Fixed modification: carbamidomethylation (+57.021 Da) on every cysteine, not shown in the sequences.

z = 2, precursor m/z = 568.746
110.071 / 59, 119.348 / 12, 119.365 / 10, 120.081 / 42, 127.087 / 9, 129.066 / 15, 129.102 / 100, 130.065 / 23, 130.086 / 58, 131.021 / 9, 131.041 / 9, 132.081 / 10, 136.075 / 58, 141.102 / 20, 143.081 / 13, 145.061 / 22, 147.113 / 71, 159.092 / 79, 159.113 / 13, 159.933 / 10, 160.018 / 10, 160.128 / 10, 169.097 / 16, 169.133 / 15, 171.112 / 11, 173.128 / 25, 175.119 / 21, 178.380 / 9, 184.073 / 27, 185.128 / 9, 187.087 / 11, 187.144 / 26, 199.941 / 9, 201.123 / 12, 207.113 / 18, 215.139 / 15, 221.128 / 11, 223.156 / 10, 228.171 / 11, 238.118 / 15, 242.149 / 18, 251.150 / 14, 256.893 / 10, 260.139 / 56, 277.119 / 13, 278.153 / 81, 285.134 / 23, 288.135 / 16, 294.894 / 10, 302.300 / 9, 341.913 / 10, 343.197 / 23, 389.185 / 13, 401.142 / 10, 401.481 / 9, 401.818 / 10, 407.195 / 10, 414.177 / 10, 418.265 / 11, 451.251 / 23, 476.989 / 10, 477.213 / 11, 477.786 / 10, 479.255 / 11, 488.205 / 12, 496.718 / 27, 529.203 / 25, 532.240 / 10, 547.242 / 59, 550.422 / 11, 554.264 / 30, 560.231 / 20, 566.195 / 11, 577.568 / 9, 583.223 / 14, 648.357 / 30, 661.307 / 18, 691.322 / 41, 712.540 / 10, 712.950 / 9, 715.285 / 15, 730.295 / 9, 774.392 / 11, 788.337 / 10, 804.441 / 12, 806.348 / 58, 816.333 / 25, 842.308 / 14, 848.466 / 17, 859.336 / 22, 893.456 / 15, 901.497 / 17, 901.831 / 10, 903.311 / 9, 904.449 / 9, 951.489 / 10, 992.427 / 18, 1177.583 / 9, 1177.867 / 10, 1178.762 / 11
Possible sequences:
- [Carbamyl]-TWDHFEMK: 0.90
Modifications: carbamylation on the N-terminus
Bonds covered: 7 of 7
From protein: 40s ribosomal protein s20 (A0A0F7SJL9)
Position in protein: 75-82
Species: Phaffia rhodozyma
Measured neutral mass: 1135.477 Da
Order taken from the database: none
Fragment assignments:
immonium H 110.071
immonium F 120.081
y1-H2O 129.102
y1-NH3 130.086
b1 145.061
y1 147.113
immonium W 159.092
y2 278.153
y3-H2O 389.185
y3 407.195
int. HFE 414.177
y7-NH3++ 488.205
y7++ 496.718
int. DHFE 529.203
y4 554.264
p-NH3++ 560.231
b4 583.223
y5 691.322
b5 730.295
y6-H2O 788.337
y6 806.348
b6 859.336
y7 992.427

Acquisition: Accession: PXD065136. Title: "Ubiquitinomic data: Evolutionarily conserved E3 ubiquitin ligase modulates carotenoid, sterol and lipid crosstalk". This one is from Phaffia rhodozyma. The sample: strain: CBS 6938; material: cells; time: 12 h culture; extract: K-ε-GG ubiquitin remnant peptide enrichment. Cleavage enzyme: trypsin. Acquisition details: instrument Q Exactive HF-X, fragmentation HCD.